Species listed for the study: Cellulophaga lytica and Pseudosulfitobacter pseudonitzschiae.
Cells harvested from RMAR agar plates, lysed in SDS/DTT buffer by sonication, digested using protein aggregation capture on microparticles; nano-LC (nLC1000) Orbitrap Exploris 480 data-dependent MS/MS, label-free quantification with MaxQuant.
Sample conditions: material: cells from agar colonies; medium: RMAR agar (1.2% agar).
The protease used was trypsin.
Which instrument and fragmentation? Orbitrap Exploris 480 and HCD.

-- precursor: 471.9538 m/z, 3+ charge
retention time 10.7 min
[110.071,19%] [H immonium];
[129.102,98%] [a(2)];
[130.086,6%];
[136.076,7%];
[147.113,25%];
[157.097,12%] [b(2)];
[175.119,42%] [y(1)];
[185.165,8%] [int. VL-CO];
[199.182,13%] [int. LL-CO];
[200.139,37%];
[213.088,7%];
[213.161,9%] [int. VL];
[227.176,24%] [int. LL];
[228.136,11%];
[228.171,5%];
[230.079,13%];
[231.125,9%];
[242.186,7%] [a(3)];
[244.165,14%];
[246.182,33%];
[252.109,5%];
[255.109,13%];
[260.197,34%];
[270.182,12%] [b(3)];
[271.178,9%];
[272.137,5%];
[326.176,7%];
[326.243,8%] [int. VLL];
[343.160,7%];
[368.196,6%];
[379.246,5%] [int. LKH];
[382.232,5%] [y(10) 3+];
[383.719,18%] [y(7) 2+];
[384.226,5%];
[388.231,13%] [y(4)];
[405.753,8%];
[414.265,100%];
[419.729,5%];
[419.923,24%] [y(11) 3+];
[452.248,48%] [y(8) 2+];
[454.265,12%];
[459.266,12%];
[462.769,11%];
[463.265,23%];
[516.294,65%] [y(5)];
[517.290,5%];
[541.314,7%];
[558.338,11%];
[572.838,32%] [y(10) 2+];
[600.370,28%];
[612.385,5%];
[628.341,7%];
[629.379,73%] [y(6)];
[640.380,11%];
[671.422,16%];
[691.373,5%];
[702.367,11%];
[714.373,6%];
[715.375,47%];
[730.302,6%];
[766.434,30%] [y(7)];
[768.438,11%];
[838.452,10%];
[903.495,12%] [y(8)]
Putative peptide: GVLLKHHLQGGVR (confident)
Mods: none
Calculated monoisotopic mass: 1412.8365 Da
Explained intensity: 48%
Backbone bonds with an ion: 8 of 12
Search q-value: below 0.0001
Species: Cellulophaga lytica
Residues the ladder does not order: G1-V2, L4-K5, G10-V12
Looks chimeric with: DRLVGVQR, 2+, precursor 471.78. Ions: b(2) 272.137 | y(4) 459.266 | b(5) 541.314 | y(5) 558.338 | b(6) 640.380 | y(6) 671.422 | b(7) 768.438